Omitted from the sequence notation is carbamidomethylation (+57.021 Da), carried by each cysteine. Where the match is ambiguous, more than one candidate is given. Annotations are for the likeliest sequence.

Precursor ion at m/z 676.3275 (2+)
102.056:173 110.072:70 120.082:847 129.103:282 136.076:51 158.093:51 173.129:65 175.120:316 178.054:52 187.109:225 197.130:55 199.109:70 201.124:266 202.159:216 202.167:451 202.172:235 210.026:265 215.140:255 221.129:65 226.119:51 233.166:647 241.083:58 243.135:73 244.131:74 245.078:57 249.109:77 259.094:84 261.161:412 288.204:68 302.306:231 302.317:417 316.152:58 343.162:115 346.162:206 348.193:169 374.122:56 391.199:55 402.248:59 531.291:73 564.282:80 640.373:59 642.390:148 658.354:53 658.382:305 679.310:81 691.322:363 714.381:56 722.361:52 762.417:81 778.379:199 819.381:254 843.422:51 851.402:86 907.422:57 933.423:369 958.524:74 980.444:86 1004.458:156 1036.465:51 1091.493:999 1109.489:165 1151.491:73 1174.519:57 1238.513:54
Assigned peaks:
- immonium E, 102.056
- immonium F, 120.082
- y1-NH3, 158.093
- int(LS-CO), 173.129
- y1, 175.120
- int(LS), 201.124
- a2, 233.166
- b2, 261.161
- y2, 288.204
- y5^2, 346.162
- b3, 348.193
- y3, 402.248
- y4, 531.291
- y5, 691.322
- y6, 819.381
- y7, 933.423
- y8, 1004.458
- y9, 1091.493
Best hit: FLSANQCENIR, probability 99%
Molecular formula: C56H90N18O19S; Mass error: +4.0 ppm; From protein: Origin recognition complex subunit 3 (ORC3, Q32PJ3); Position in protein: 357-367; Observed mass: 1350.640 Da

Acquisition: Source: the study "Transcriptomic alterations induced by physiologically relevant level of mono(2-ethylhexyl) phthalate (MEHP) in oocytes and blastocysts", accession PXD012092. The sample was sourced from Bos taurus. Conditions of this sample: material: in vitro matured oocytes (pool of 200). The proteins were cleaved with trypsin. Data acquired on Q Exactive.